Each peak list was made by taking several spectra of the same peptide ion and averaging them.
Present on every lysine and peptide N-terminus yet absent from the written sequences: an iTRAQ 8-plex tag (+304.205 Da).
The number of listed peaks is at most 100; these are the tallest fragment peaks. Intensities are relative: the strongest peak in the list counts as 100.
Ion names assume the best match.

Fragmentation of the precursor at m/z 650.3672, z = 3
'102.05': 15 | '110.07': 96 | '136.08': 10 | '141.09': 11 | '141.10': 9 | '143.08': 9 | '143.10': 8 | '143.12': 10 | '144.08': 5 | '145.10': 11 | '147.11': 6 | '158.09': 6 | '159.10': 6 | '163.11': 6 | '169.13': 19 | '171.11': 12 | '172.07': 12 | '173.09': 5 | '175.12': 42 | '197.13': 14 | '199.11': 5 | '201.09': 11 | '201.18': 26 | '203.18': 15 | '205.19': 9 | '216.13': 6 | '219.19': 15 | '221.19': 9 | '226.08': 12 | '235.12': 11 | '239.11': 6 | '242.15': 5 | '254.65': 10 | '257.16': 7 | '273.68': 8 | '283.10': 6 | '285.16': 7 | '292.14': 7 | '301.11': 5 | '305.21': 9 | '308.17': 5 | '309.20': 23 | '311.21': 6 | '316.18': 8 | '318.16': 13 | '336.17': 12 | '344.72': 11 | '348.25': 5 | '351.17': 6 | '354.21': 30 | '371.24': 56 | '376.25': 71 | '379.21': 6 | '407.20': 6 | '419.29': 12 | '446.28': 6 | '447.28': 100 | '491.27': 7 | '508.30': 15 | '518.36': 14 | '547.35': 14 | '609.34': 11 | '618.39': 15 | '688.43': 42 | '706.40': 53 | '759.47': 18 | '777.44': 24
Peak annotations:
- 175.12: y1 +R
- 371.24: y3 +PV
- 508.30: y4 +H
- 254.65: y4^2
- 609.34: y5 +T
- 706.40: y6 +P
- 777.44: y7 +A
- 376.25: b1 +A
- 447.28: b2 +A
- 688.43: b5 +VAA
- 759.47: b6 +A
- 158.09: y1-17
- 257.16: y2-17
- 354.21: y3-17
- 491.27: y4-17
- 518.36: a3
- 143.08: internal AA
- 143.12: internal AV-28
- 144.08: internal NG-28
- 169.13: internal PV-28
- 171.11: internal AV
- 172.07: internal NG
- 173.09: internal AE-28
- 197.13: internal PV
- 199.11: internal PT
- 201.09: internal AE
- 235.12: internal HP
- 239.11: internal TH
- 242.15: internal AVA
- 283.10: internal ENG-18
- 285.16: internal NGL
- 301.11: internal ENG
- 318.16: internal PTH-18
- 336.17: internal PTH
- 407.20: internal APTH
- 102.05: imm E
- 110.07: imm H
- 305.21: intact tag
Suggested sequence: AAVAAAENGLAPTHPVR
Conf.: high, 99%
Modifications: only the fixed ones
Chemical formula: C78[13C]7H141N26[15N]O25
Monoisotopic mass: 1948.0797 Da
Share of listed intensity explained: 73%
Organism: Arabidopsis thaliana

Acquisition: The sample derives from Arabidopsis thaliana. Fragment ions were generated by HCD.